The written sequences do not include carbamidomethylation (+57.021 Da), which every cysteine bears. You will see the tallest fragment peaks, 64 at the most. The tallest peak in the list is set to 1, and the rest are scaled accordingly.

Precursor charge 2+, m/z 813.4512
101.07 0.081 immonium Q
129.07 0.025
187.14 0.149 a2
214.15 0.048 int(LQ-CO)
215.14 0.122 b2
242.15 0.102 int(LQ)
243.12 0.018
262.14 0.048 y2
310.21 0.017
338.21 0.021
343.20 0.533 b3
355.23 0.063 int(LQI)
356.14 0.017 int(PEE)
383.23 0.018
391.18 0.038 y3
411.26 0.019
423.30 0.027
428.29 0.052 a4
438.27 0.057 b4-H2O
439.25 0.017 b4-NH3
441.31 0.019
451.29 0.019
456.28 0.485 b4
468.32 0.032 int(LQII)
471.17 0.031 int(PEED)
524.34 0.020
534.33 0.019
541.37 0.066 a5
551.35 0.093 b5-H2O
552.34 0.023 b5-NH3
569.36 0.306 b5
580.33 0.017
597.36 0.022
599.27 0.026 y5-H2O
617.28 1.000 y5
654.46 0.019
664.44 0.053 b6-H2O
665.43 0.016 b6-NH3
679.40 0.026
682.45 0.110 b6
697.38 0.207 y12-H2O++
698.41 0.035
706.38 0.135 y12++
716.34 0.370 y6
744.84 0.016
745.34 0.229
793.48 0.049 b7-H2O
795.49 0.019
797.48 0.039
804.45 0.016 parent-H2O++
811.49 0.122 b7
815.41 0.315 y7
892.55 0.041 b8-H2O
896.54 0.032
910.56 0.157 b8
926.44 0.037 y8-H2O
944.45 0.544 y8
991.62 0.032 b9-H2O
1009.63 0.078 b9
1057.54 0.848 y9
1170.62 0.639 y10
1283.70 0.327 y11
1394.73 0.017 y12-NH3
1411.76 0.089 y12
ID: TLQIILEVVPEEDK
Conf.: secure, 99%
Mods: none
Elemental formula: C73H124N16O25
Share of listed intensity explained: 92%
Measured neutral mass: 1624.888 Da
Order taken from the database: T1-L2, P10-E11, D13-K14

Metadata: Recorded for this sample: run type: standard. Fragmentation type: HCD. Source: synthetic peptides.